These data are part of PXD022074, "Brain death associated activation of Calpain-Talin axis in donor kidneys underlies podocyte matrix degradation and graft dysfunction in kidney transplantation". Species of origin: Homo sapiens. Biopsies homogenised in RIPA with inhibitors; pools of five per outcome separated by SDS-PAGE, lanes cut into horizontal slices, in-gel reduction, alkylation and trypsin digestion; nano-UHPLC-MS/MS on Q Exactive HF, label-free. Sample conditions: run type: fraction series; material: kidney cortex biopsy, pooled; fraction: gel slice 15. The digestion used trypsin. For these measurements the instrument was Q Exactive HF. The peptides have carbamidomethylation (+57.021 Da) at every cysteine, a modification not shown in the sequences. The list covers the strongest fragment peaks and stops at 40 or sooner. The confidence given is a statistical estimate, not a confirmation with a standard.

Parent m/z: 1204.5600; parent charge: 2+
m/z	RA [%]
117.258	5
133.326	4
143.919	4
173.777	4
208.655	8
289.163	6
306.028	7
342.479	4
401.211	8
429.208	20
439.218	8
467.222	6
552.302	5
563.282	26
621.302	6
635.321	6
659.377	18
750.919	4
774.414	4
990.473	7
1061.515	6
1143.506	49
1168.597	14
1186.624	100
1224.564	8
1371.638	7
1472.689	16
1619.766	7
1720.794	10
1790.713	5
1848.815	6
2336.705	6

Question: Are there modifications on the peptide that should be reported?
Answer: Nope.

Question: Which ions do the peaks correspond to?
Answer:
y2+ 289.16
y5+ 659.38
y6+ 774.41
y8+ 990.47
y9+ 1061.52
y10+ 1224.56
y11+ 1371.64
y12+ 1472.69
y13+ 1619.77
y14+ 1720.79
b5+ 429.21
a5+ 401.21

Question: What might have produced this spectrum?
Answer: AGSNVMQTFTFYASEDKLENR
P(correct): 99%

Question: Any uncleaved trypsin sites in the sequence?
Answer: Total missed: 1 (after K17).

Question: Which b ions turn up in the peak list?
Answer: b5.

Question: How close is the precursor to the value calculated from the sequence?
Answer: Theory gives m/z 1204.5630; the error is then -2.5 ppm.